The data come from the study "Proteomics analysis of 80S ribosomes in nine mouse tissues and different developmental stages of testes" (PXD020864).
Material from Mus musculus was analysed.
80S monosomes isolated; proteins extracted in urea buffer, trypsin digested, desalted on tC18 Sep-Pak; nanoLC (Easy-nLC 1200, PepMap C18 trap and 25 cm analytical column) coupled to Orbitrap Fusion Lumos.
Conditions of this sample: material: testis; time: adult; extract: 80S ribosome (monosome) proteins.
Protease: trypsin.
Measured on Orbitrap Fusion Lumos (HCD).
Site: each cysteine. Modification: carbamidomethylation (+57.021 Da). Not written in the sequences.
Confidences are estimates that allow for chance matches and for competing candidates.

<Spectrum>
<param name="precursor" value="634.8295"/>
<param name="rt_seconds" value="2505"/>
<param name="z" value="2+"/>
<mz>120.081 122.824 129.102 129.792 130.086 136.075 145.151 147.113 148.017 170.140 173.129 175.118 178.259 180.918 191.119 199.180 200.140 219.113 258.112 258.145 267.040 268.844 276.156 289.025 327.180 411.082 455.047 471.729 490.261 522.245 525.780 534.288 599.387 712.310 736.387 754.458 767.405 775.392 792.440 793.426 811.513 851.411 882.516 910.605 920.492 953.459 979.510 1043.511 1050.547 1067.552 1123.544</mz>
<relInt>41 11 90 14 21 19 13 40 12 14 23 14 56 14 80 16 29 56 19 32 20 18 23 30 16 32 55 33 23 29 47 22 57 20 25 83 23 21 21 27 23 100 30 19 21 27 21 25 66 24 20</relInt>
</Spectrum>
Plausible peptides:
1) AFAKDFLAEEK [secure, 99%]
Modified residues: none
Formula: C59H89N13O18
Monoisotopic mass: 1267.6449 Da
Mass error: -0.3 ppm
Cleavages seen: 7 of 10
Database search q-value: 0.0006
Protein's organism: Mus musculus
Neutral mass: 1267.644 Da
Order not fixed by the main ion series: A1-F2, F6-L7, A8-E9
Labelled peaks:
- imm. F, 120.081
- y1-H2O, 129.102
- y1-NH3, 130.086
- y1, 147.113
- a2, 191.119
- b2, 219.113
- y2-H2O, 258.145
- y2, 276.156
- y8(2+), 490.261
- y9(2+), 525.780
- y6, 736.387
- b7, 793.426
- y7, 851.411
- y8, 979.510
- y9, 1050.547